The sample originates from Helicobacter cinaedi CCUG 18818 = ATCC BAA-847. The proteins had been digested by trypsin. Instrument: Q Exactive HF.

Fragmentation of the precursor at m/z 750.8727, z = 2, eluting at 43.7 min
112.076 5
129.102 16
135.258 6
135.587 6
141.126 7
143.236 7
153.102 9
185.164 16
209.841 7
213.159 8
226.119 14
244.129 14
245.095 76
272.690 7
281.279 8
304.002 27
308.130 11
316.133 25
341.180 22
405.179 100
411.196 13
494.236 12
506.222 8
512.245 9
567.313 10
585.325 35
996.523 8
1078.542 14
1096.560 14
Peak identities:
y3 308.130
y4 405.179
y5 506.222
b2 213.159
b5 585.325
b10 1096.560
y3-CH4SO 244.129
y4-CH4SO 341.180
b5-H2O 567.313
b10-H2O 1078.542
a2 185.164
PQ internal 226.119
PM(+15.99) internal 245.095
PM(+15.99)A internal 316.133
PQNA internal 411.196
PQNAT internal 512.245
Candidate peptides:
- VLDKEPQNATPM(+15.99)AA	good, 90%
Precursor mass error: +1.2 ppm; Bond coverage: 5 of 13; Source protein: cytochrome-c oxidase (fixN, A0AAI8MQD0); Order not fixed by the main ion series: V1-L2, D3-E5, P6-A9, M12-A14